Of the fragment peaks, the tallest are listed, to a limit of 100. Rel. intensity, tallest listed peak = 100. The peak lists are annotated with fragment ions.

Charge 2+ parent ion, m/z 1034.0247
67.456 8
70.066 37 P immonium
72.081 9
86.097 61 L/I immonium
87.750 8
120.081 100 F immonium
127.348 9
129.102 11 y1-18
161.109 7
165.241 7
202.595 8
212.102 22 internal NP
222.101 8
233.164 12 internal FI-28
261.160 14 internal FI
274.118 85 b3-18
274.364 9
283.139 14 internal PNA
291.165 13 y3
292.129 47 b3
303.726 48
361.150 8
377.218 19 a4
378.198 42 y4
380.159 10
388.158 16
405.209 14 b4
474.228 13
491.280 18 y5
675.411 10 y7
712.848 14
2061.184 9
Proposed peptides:
1. GSFINPNAFEDSLALLSSGK (confidence 0.90)
Mods: none; Precursor error: +1.4 ppm; Cleavages seen: 6 of 19; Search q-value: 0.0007; Source protein: Threonine dehydrogenase or Mannitol dehydrogenase (Mdh) (FTRO_0013510, A0A3F3GZ18); Location: 280-299

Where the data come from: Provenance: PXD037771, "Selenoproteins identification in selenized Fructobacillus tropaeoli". Origin (species): Fructobacillus tropaeoli. The study examines how the lactic acid bacterium Fructobacillus tropaeoli CRL 2034 makes selenoproteins. Cells were grown with 0 or 5 ppm selenium, and their cell-free extracts were separated by size-exclusion chromatography with selenium detection by ICP-MS. The main selenium peak was then digested and analysed by shotgun proteomics. Recorded for this sample: strain: CRL 2034; material: cell-free extract; medium: MRSf; time: 24 h growth; extract: size-exclusion chromatography selenium peak fraction, trypsin digest. Proteins were proteolysed with trypsin. Spectra were recorded on Q Exactive HF using HCD fragmentation.